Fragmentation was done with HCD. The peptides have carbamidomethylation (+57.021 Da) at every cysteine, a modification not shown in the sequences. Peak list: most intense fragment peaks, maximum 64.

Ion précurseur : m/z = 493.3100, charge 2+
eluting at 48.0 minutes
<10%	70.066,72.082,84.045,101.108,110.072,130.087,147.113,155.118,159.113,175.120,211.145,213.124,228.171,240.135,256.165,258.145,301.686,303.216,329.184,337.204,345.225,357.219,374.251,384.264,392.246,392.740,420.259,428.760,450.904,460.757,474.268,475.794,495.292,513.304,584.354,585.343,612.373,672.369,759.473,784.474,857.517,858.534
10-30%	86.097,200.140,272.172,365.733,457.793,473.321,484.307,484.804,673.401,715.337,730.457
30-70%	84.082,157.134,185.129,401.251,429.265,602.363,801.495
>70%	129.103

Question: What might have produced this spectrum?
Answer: ALAKEVARK - 90%

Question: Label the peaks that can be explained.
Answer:
- y1, 147.113
- y2, 303.216
- y3, 374.251
- y4, 473.321
- y5, 602.363
- y5++, 301.686
- y6, 730.457
- y6++, 365.733
- y7, 801.495
- y7++, 401.251
- y8++, 457.793
- b2, 185.129
- b3, 256.165
- b4, 384.264
- b5, 513.304
- b6, 612.373
- b8++, 420.259
- y1-H2O, 129.103
- y1-NH3, 130.087
- y5-H2O, 584.354
- y7-NH3, 784.474
- y7-H2O++, 392.246
- y7-NH3++, 392.740
- b5-H2O, 495.292
- a2, 157.134
- a3, 228.171
- parent-H2O++, 484.307
- parent-NH3++, 484.804
- internal-AK, 200.140
- internal-KE-H2O, 240.135
- internal-KE, 258.145
- internal-AKE, 329.184
- imm V, 72.082
- imm E-H2O, 84.045
- imm K-NH3, 84.082
- imm L/I, 86.097
- imm K, 101.108

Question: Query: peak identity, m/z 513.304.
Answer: The peak at m/z 513.304 comes from b5, that is, the first 5 residues (ALAKE), charge 1+.